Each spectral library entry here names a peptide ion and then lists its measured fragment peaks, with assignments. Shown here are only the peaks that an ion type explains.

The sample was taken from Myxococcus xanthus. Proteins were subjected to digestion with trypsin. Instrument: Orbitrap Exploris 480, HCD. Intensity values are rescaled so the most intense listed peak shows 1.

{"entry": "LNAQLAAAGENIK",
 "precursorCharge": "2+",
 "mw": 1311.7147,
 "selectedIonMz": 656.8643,
 "mzs": [281.1595,282.1445,299.1713,301.1141,313.1876,314.1457,374.2401,384.2219,399.2361,410.2021,427.2291,498.7797,512.3193,523.2900,540.3167,594.3253,611.3497,631.3401,702.3775,773.4144,886.4985,997.5363,1014.5582,1068.5673,1085.5936,1199.6460],
 "intensities": [0.023,0.036,0.337,0.028,0.084,0.123,0.089,0.029,0.034,0.150,0.221,0.074,0.035,0.066,0.071,0.054,0.031,0.333,0.544,1.000,0.710,0.094,0.216,0.034,0.334,0.045],
 "label": ["b3-H2O","b3-NH3","b3","internal-GEN","internal-AQL","internal-NAQ","y3","internal-AQLA","a4","b4-NH3","b4","y10-H2O²⁺","a5","b5-NH3","b5","b6-NH3","b6","y6","y7","y8","y9","y10-NH3","y10","y11-NH3","y11","y12"]}
Estimated confidence: almost certain, 99%

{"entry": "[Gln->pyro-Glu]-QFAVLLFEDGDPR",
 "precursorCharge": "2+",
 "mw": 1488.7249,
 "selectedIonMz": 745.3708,
 "mzs": [255.1447,272.1716,277.1184,302.1508,330.1451,401.2188,429.2133,444.2196,514.3050,542.2973,559.2477,655.3850,835.3560,948.4410,1061.5247],
 "intensities": [0.019,1.000,0.023,0.036,0.152,0.309,0.514,0.044,0.014,0.243,0.052,0.039,0.384,0.276,0.265],
 "label": ["y2-NH3","y2","internal-FE","a3","b3","a4","b4","y4","a5","b5","y5","b6","y7","y8","y9"]}
Estimated confidence: almost certain, 99%